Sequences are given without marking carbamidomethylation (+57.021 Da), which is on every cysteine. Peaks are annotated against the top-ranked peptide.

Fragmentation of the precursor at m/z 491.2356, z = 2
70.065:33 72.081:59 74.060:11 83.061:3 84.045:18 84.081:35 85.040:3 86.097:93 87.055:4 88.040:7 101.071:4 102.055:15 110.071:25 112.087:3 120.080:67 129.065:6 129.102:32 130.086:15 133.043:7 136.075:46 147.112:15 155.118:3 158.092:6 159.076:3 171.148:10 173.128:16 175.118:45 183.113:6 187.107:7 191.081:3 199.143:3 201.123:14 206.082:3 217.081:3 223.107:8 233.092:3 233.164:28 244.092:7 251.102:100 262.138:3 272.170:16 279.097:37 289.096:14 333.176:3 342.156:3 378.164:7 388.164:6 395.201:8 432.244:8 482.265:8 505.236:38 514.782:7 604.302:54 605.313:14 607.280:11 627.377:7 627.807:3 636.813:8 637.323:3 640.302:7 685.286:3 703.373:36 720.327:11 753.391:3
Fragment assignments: V immonium at 72.081 | T immonium at 74.060 | N immonium at 87.055 | a(1) at 88.040 | R-NH3 immonium at 112.087 | Y immonium at 136.075 | y(1)-NH3 at 158.092 | internal-VV-CO at 171.148 | internal-VT-CO at 173.128 | y(1) at 175.118 | internal-VT-H2O at 183.113 | internal-VV at 199.143 | internal-VT at 201.123 | a(2) at 251.102 | b(2) at 279.097 | b(3) at 378.164 | y(4) at 505.236 | y(5) at 604.302 | y(6) at 703.373
Proposed peptides:
- DYVVTNDR (95%)
Modifications: none
Bonds covered: 4 of 7
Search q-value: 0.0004
Measured neutral mass: 980.457 Da
Order not shown by the fragments: D1-Y2, T5-D7

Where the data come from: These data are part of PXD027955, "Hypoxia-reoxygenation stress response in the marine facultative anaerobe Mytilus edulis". Sample source (organism): Mytilus edulis. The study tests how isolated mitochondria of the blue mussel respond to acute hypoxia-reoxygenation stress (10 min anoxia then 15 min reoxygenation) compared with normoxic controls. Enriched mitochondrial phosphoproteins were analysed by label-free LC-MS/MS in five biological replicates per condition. Sample conditions: material: digestive gland mitochondria; extract: phosphoprotein enrichment; treatment: normoxic control. The peptides result from digestion with trypsin. The instrument used was Q Exactive.